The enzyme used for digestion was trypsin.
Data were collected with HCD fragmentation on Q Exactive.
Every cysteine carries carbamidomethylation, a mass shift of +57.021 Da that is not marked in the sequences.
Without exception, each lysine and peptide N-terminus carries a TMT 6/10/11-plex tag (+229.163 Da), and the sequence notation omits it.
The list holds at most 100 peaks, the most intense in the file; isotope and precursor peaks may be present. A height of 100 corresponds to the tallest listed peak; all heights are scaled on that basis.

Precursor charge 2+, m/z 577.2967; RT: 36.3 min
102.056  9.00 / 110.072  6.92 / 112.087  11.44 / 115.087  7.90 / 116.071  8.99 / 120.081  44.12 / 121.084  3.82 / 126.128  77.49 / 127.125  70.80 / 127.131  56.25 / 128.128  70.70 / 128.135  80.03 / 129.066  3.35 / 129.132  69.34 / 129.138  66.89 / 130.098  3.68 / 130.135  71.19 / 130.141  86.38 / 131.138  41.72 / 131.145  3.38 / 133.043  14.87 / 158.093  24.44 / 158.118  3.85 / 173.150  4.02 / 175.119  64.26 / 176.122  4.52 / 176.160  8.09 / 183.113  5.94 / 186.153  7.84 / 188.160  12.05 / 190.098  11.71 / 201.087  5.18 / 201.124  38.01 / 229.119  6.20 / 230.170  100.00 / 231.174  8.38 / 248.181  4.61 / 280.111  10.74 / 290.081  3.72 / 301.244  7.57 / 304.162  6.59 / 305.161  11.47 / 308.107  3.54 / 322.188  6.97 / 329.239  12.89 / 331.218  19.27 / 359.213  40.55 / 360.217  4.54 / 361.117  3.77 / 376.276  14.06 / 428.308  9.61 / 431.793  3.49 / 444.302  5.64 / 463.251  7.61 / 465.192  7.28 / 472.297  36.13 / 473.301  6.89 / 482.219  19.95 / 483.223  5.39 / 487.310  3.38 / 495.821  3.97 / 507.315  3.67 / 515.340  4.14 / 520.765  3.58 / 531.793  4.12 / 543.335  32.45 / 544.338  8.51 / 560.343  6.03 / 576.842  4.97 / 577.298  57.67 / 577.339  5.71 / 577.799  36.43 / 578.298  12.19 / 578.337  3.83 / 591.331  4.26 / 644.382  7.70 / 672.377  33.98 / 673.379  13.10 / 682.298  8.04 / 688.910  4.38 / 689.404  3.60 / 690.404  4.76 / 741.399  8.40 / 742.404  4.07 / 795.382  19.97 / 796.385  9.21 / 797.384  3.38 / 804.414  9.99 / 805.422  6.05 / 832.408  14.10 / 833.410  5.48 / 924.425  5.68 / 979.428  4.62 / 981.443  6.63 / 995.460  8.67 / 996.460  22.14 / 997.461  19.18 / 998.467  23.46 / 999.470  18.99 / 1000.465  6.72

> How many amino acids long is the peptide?
It contains 7 residues.

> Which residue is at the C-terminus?
Arginine, i.e. R.

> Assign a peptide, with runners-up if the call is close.
ELAECFR
Est. probability: 0.99

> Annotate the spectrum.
[(175.119, "y1 +R"), (322.188, "y2 +F"), (482.219, "y3 +C"), (682.298, "y5 +AE"), (795.382, "y6 +L"), (359.213, "b1 +E"), (472.297, "b2 +L"), (543.335, "b3 +A"), (672.377, "b4 +E"), (832.408, "b5 +C"), (158.093, "y1-NH3"), (305.161, "y2-NH3"), (465.192, "y3-NH3"), (331.218, "a1"), (444.302, "a2"), (515.340, "a3"), (644.382, "a4"), (804.414, "a5"), (577.298, "prec++"), (201.087, "internal AE"), (280.111, "internal CF-CO"), (290.081, "internal EC"), (308.107, "internal CF"), (361.117, "internal AEC"), (102.056, "E immonium"), (112.087, "R-NH3 immonium"), (120.081, "F immonium"), (133.043, "C(cam) immonium"), (230.170, "intact tag"), (126.128, "tag reporter"), (127.125, "tag reporter"), (127.131, "tag reporter"), (128.128, "tag reporter"), (128.135, "tag reporter"), (129.132, "tag reporter"), (129.138, "tag reporter"), (130.135, "tag reporter"), (130.141, "tag reporter"), (131.138, "tag reporter"), (131.145, "tag reporter"), (121.084, "F immonium iso1"), (176.122, "y1 iso1"), (231.174, "intact tag iso1"), (360.217, "b1 iso1"), (473.301, "b2 iso1"), (483.223, "y3 iso1"), (544.338, "b3 iso1"), (577.799, "prec++ iso1"), (578.298, "prec++ iso2"), (673.379, "b4 iso1"), (796.385, "y6 iso1"), (797.384, "y6 iso2"), (805.422, "a5 iso1"), (833.410, "b5 iso1")]

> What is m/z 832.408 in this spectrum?
m/z 832.408 is b5: the first 5 residues (ELAEC), charge 1+.

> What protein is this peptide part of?
Troponin C, skeletal muscle (Tnnc2, P20801), residues 95 to 101.

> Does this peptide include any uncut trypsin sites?
It has none.

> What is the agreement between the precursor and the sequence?
Against the calculated m/z of 577.2973, the error is -1.0 ppm.